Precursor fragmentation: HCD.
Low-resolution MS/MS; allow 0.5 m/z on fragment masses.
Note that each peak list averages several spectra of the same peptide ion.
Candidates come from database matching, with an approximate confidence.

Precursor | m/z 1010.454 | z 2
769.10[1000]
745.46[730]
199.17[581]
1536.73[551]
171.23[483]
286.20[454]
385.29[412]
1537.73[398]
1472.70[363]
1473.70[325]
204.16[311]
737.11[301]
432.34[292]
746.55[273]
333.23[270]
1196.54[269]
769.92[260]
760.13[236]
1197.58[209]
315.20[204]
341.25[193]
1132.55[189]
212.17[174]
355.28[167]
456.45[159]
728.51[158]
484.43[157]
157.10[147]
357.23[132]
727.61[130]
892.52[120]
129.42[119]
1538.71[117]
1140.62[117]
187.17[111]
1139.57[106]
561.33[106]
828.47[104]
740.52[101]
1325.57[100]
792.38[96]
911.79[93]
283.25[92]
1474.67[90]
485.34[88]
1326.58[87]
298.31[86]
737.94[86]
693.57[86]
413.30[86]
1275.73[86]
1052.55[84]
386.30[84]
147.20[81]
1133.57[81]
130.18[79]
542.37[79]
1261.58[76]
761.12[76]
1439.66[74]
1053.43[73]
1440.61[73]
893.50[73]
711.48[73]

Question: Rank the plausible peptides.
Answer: VVVGEPNEGSC[+57.0215]M[+15.9949]PSEVEGK
Confidence in the match: firm

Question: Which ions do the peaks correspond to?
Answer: y14²⁺ = 769.10, y7 = 745.46, b2 = 199.17, y14 = 1536.73, a2 = 171.23, y14 iso1 = 1537.73, y2 = 204.16, y4 = 432.34, y7 iso1 = 746.55, y3 = 333.23, y11 = 1196.54, y11 iso1 = 1197.58, y3-H2O = 315.20, b4 = 355.28, b5 = 484.43, y8 = 892.52, y2-NH3 = 187.17, y10 = 1139.57, y5 = 561.33, y12 = 1325.57, y12 iso1 = 1326.58, b3 = 298.31, b12 = 1275.73, y9 = 1052.55, y1 = 147.20, y13 = 1439.66, y13 iso1 = 1440.61, y8 iso1 = 893.50, y13-H2O²⁺ = 711.48